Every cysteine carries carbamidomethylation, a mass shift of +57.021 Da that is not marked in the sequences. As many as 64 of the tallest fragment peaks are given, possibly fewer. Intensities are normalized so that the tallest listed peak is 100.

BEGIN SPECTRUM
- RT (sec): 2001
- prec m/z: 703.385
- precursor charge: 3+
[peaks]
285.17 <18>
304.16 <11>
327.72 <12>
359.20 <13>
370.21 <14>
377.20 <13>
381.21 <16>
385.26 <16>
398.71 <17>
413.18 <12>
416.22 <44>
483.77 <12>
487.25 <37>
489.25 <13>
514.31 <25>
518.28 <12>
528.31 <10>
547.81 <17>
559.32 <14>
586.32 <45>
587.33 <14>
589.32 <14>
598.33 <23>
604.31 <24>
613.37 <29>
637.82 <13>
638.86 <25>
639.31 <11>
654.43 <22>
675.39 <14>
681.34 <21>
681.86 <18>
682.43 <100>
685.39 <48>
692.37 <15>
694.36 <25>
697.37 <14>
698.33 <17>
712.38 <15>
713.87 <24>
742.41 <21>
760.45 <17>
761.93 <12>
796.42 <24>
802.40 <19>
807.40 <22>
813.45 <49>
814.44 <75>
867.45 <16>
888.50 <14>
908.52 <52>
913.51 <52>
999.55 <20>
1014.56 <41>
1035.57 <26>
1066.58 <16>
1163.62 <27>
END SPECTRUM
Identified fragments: {"285.17": "b5++", "359.20": "y3", "398.71": "y8-H2O++", "416.22": "y4", "487.25": "y5", "547.81": "b9++", "586.32": "y6", "589.32": "b10-H2O++", "598.33": "b10++", "638.86": "b11-H2O++", "654.43": "a6", "682.43": "b6", "685.39": "y7", "712.38": "b12++", "713.87": "y13++", "761.93": "b13++", "796.42": "y8-H2O", "814.44": "y8", "908.52": "b8", "913.51": "y9", "1014.56": "y10"}
ID: TTRIPIPEWTVEVVAGPDK
Estimated confidence: 99%
Other contenders: none
PTMs: none
Calculated monoisotopic mass: 2107.1314 Da
Share of listed intensity explained: 53%
Bond coverage: 11 of 18
Precursor neutral mass: 2107.133 Da

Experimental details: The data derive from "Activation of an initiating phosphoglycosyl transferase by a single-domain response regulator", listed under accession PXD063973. The sample derives from Myxococcus xanthus DK 1622. Conditions of this sample: strain: DK1622 background; material: cells. Proteins were subjected to digestion with trypsin. Recorded with HCD fragmentation (instrument: Orbitrap Exploris 480).